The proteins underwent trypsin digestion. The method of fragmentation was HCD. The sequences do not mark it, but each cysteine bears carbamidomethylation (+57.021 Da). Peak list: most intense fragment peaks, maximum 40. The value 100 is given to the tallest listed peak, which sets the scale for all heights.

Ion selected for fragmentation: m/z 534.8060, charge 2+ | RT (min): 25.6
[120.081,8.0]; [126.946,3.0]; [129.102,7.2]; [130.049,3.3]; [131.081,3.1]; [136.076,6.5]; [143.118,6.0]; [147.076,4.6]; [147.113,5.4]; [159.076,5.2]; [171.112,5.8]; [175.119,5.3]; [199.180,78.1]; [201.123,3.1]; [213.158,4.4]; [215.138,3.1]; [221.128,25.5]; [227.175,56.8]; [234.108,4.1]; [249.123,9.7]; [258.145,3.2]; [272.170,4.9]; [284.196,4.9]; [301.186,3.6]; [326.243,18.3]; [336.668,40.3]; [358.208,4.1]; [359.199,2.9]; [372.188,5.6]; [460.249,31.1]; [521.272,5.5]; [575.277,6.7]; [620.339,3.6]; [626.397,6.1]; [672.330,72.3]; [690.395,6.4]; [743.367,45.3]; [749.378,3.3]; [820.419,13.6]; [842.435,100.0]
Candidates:
1. LIVAPDTSPR 99%
Monoisotopic mass: 1067.5975 Da
Error: -0.1 ppm
Matched intensity: 78%
Bond coverage: 8 of 9
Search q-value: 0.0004
Protein: S-formylglutathione hydrolase (ESD, A0A2B4S9J3)
Position in protein: 128-137
Neutral mass: 1067.597 Da
Peptide ends: one end was not made by the enzyme
Interpreted peaks:
* 143.118 = internal VA-CO
* 171.112 = internal VA
* 175.119 = y1
* 199.180 = a2
* 213.158 = internal IV
* 227.175 = b2
* 272.170 = y2
* 284.196 = internal IVA
* 326.243 = b3
* 336.668 = y6++
* 359.199 = y3
* 372.188 = y7++
* 460.249 = y4
* 575.277 = y5
* 672.330 = y6
* 743.367 = y7
* 842.435 = y8